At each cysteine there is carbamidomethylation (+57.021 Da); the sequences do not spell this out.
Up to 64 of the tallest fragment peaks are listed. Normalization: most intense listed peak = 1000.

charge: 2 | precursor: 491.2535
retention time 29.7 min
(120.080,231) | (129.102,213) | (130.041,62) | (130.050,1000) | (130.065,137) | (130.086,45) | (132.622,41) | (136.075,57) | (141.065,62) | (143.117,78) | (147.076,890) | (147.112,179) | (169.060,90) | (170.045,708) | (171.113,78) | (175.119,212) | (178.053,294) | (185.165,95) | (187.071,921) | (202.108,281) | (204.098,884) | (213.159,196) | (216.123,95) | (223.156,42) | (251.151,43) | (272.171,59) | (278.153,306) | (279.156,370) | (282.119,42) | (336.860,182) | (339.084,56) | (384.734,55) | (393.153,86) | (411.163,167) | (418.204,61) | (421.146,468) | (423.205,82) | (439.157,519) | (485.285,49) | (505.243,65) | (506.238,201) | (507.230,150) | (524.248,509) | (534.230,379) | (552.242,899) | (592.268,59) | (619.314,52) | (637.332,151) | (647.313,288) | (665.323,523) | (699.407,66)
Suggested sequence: EGDHIIIGQ
Assignment confidence: moderate, 70%
Lower-ranked matches: EGDHLIIGQ [very weak, 30%]
The sequence fits with Ile and with Leu.
Annotated peaks (best match):
(120.080,231) (unknown) | (129.102,213) (unknown) | (130.041,62) (unknown) | (130.050,1000) (y1-NH3) | (130.065,137) (unknown) | (130.086,45) (unknown) | (132.622,41) (unknown) | (136.075,57) (unknown) | (141.065,62) (unknown) | (143.117,78) (internal-IG-CO) | (147.076,890) (y1) | (147.112,179) (unknown) | (169.060,90) (b2-H2O) | (170.045,708) (unknown) | (171.113,78) (internal-IG) | (175.119,212) (unknown) | (178.053,294) (unknown) | (185.165,95) (unknown) | (187.071,921) (b2) | (202.108,281) (unknown) | (204.098,884) (y2) | (213.159,196) (unknown) | (216.123,95) (unknown) | (223.156,42) (internal-HI-CO) | (251.151,43) (internal-HI) | (272.171,59) (unknown) | (278.153,306) (unknown) | (279.156,370) (unknown) | (282.119,42) (unknown) | (336.860,182) (unknown) | (339.084,56) (unknown) | (384.734,55) (unknown) | (393.153,86) (unknown) | (411.163,167) (a4) | (418.204,61) (unknown) | (421.146,468) (b4-H2O) | (423.205,82) (unknown) | (439.157,519) (b4) | (485.285,49) (unknown) | (505.243,65) (unknown) | (506.238,201) (unknown) | (507.230,150) (unknown) | (524.248,509) (a5) | (534.230,379) (b5-H2O) | (552.242,899) (b5) | (592.268,59) (unknown) | (619.314,52) (unknown) | (637.332,151) (a6) | (647.313,288) (b6-H2O) | (665.323,523) (b6) | (699.407,66) (unknown)

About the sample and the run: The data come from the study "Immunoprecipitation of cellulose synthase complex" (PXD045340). The sample was prepared from Arabidopsis thaliana. Sample conditions: material: seedlings; genotype: expressing LTi6b-GFP; treatment: control bait LTi6b-GFP; time: 10 days old; extract: GFP-Trap immunoprecipitation, on-bead trypsin digest. Proteolytic enzyme: trypsin. Measured on Q Exactive (HCD).